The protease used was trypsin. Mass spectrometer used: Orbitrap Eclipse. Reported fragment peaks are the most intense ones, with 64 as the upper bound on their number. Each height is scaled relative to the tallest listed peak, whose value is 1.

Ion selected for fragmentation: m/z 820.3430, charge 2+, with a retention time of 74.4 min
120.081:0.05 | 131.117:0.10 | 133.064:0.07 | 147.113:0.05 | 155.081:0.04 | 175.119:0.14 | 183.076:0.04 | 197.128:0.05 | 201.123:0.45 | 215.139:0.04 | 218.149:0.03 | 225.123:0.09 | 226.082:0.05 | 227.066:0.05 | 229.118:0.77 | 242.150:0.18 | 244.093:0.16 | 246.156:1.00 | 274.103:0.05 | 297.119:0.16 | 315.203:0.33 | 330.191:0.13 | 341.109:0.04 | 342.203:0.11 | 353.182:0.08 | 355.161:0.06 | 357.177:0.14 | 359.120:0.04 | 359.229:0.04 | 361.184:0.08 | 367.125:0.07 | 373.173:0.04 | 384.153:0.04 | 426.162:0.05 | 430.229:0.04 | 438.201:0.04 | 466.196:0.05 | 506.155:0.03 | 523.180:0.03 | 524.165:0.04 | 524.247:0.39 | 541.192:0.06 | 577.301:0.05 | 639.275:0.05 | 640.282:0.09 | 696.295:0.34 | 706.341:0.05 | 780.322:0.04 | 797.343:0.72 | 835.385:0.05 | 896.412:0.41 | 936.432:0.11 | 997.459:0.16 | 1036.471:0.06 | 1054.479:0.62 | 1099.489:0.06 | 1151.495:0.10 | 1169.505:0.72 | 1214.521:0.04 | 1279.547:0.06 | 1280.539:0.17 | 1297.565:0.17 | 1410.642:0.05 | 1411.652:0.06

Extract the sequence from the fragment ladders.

Given a precursor m/z of 820.3430 and a charge of 2+, the neutral mass equals 1638.671 Da.

The y ions, taken from the C-terminus, build up from water plus a proton (19.018):
y1 147.113: +128.095 = K
y2 218.149: +71.036 = A
y3 315.203: +97.054 = P
y4 430.229: +115.026 = D
y5 577.301: +147.072 = F
y6 706.341: +129.040 = E
y7 835.385: +129.044 = E
y8 936.432: +101.047 = T
y9 1099.489: +163.057 = Y
y10 1214.521: +115.032 = D
Step from the last y ion to MH+: 425.16 = a gap (residues unknown)

The b series goes from the N-terminus, and its starting value is a proton (1.007):
b ion 183.076: +182.069 = a gap (residues unknown)
b ion 297.119: +114.043 = N
b ion 426.162: +129.043 = E
b ion 541.192: +115.030 = D

Sequence with mass gaps: [182.069 Da]NEDYTEEFDPAK.

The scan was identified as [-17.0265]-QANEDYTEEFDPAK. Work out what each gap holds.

182.069: [-17.0265]-QA, 182.069 by calculation
The whole peptide comes to 1638.669 Da, against 1638.671 measured.

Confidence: secure, 99%
Marked peaks:
| m/z | ion |
|---|---|
| 120.081 | Imm-F |
| 147.113 | y1 |
| 155.081 | a2 |
| 183.076 | b2 |
| 201.123 | y2-NH3 |
| 218.149 | y2 |
| 297.119 | b3 |
| 315.203 | y3 |
| 426.162 | b4 |
| 430.229 | y4 |
| 523.180 | b5-H2O |
| 524.165 | b5-NH3 |
| 541.192 | b5 |
| 577.301 | y5 |
| 706.341 | y6 |
| 835.385 | y7 |
| 936.432 | y8 |
| 1099.489 | y9 |
| 1214.521 | y10 |
Likely also present: VELQDGTVTGDYDAR (2+, m/z 819.88): y1 175.119, b2 229.118, y2 246.156, b3 342.203, y3 361.184, y4 524.247, y5 639.275, y6 696.295, y7 797.343, y8 896.412, y9 997.459, y10 1054.479, y11 1169.505, y12 1297.565, y13 1410.642